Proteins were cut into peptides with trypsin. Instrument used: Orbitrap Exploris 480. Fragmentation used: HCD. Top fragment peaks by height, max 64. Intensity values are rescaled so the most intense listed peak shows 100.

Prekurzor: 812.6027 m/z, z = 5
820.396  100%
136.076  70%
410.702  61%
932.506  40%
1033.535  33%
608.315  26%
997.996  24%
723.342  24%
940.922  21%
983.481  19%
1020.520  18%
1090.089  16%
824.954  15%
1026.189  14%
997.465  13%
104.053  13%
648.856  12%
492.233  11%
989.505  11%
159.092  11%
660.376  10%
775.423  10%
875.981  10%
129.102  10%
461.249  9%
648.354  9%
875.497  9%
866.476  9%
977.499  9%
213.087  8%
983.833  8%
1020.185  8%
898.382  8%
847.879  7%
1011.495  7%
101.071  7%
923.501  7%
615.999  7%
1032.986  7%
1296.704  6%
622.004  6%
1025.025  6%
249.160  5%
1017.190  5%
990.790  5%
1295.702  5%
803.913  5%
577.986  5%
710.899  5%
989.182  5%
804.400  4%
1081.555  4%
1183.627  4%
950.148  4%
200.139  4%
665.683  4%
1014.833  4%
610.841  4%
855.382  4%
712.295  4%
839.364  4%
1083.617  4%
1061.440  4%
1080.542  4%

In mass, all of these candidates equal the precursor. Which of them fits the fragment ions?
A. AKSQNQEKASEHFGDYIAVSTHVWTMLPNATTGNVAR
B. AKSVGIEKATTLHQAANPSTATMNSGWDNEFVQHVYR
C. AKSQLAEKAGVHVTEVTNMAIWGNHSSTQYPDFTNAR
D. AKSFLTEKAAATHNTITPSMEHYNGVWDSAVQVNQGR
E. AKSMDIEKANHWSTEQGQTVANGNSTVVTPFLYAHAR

Answer: C
b and y ions with a match: 1 for A, 1 for B, 24 for C, 1 for D and 1 for E.

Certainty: firm, 99%
Ions assigned: 101.071 imm Q, 104.053 imm M, 136.076 imm Y, 159.092 imm W, 200.139 b2+, 213.087 PD internal, 410.702 y7++, 461.249 y4+, 492.233 y8++, 608.315 y5+, 610.841 b12++, 622.004 b18+++, 660.376 b13++, 665.683 b19+++, 710.899 b14++, 723.342 y6+, 775.423 b15++, 820.396 y7+, 824.954 b16++, 839.364 y15-NH3++, 847.879 y15++, 866.476 b17-H2O++, 923.501 b18-H2O++, 932.506 b18++, 940.922 y16++, 989.505 b19-NH3++, 997.465 y17++, 1025.025 b20-NH3++, 1026.189 b29+++, 1032.986 y18++, 1033.535 b20++, 1080.542 b30+++, 1083.617 b11+, 1090.089 b21++